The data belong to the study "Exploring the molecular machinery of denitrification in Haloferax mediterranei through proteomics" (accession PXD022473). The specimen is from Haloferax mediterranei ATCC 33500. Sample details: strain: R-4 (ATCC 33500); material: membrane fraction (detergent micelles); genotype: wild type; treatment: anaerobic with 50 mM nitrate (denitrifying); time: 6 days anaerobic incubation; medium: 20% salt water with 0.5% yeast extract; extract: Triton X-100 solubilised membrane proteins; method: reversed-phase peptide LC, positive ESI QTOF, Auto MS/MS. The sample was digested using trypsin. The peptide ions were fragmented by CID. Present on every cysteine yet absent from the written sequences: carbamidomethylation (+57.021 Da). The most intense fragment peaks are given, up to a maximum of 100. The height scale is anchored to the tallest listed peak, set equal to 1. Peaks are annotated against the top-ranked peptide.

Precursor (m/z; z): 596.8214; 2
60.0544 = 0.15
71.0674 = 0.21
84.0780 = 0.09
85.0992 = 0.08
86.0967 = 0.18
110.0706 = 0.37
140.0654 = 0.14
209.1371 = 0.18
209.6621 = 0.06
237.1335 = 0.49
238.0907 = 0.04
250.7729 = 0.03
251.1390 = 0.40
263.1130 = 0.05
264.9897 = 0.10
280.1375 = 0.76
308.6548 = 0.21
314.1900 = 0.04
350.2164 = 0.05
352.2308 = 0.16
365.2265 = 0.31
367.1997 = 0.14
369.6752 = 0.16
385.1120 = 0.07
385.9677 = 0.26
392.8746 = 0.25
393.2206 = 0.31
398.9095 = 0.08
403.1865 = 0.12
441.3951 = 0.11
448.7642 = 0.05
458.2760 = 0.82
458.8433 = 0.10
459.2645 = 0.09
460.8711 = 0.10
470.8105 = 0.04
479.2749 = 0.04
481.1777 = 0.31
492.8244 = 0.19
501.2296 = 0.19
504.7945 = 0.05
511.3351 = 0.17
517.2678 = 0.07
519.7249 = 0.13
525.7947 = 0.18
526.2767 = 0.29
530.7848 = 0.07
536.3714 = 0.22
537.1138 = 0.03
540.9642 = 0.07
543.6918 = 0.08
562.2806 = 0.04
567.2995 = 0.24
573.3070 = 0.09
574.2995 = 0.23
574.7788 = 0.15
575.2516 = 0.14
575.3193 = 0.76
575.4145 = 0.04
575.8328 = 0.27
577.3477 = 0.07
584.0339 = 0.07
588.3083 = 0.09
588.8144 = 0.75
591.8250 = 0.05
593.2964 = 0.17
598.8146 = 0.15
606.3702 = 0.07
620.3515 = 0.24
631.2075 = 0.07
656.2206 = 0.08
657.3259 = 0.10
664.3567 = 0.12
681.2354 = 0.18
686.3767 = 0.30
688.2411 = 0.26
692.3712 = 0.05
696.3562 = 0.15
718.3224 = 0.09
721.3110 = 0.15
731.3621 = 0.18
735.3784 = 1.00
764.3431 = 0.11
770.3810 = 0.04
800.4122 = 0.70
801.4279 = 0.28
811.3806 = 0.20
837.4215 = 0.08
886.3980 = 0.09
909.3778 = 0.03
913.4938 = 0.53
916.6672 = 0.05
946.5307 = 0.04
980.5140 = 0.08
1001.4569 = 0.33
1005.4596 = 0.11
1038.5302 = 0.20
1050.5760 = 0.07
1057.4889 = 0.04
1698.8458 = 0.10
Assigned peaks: y4+ (458.2760); y5+ (573.3070); y6+ (686.3767); y7+ (800.4122); y8+ (913.4938); y9+ (1050.5760); y9++ (525.7947); b2+ (280.1375); b3+ (393.2206); b5+ (620.3515); b6+ (735.3784); y9-NH3++ (517.2678); a3+ (365.2265); p-NH3++ (588.3083); immonium L/I (86.0967); immonium H (110.0706)
Suggested sequence: [Carbamyl]-VHLNLDPSVR, likely, 80%